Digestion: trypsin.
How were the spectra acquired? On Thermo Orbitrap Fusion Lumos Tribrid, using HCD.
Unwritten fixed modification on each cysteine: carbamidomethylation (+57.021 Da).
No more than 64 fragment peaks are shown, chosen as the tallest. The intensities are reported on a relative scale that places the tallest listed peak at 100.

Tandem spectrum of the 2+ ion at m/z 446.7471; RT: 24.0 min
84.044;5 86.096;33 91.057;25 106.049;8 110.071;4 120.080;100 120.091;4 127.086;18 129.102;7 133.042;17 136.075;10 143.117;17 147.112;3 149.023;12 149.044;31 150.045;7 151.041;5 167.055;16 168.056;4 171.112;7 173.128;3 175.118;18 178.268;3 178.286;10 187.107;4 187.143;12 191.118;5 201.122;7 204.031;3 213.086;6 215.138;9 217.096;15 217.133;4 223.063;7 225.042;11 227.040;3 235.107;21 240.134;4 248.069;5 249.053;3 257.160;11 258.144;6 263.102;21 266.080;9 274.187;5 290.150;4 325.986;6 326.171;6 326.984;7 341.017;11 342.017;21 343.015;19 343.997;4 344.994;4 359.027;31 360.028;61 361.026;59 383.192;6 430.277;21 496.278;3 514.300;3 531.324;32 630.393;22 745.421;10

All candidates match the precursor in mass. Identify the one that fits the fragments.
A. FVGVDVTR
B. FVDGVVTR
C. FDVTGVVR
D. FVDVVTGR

C = FDVTGVVR.

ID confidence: 99%
Annotation:
120.080 → immonium F
175.118 → y1
235.107 → a2
240.134 → internal VTG-H2O
257.160 → y2-NH3
258.144 → internal VTG
263.102 → b2
274.187 → y2
430.277 → y4
514.300 → y5-NH3
531.324 → y5
630.393 → y6
745.421 → y7